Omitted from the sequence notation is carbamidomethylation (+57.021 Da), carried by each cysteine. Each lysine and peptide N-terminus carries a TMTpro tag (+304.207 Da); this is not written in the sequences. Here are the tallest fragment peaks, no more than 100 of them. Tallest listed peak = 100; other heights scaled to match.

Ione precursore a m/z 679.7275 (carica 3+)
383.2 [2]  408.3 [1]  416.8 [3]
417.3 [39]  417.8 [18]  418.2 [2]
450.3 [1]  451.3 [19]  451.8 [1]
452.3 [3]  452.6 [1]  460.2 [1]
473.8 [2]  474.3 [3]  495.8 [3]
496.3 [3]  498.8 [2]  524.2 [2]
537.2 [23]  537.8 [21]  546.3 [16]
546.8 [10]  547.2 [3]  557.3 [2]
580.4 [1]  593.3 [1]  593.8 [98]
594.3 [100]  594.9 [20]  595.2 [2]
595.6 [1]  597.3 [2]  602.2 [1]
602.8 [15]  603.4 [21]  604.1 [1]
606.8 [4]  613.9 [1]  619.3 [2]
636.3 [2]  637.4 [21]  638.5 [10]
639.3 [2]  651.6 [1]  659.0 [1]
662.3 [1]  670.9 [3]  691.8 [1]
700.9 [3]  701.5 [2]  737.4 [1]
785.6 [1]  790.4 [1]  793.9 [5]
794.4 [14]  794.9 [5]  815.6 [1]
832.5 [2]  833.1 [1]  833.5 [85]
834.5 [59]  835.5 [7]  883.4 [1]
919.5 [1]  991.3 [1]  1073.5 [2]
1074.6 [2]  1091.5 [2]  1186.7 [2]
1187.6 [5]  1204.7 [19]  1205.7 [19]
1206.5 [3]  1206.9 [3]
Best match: AEWVEATLPVWK (0.99)
Modified residues: only the fixed ones | Molecular formula: C85[13C]14H151N17[15N]4O24 | Calculated monoisotopic mass: 2036.1592 Da | Precursor mass error: +0.7 ppm | Cleavages seen: 5 of 11 | From protein: Collagen alpha 1(I) chain (KY5_5320c, A0A291QFK4) | Protein positions: 162-173 | Measured neutral mass: 2036.161 Da | Order not shown by the fragments: A1-A6, P9-V10
Labelled peaks: y1 451.3 | y2 637.4 | y4 833.5 | y4++ 417.3 | y5++ 473.8 | y6++ 524.2 | b6++ 495.8 | b7++ 546.3 | b8 1204.7 | b8++ 602.8 | b10++ 700.9 | b11++ 793.9 | b7-H2O 1073.5 | b7-H2O++ 537.2 | b8-H2O 1186.7 | b8-H2O++ 593.8 | y2 M+1 638.5 | y4 M+1 834.5 | b7-H2O M+1 1074.6

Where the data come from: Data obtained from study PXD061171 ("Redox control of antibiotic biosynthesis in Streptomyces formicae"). This one is from Streptomyces formicae. Sample conditions: material: whole-cell biomass; medium: SFM agar; time: 5 days growth. Cleavage enzyme: trypsin. Which instrument and fragmentation? Orbitrap Eclipse and CID. The fragment scans are low resolution (about ±0.5 m/z).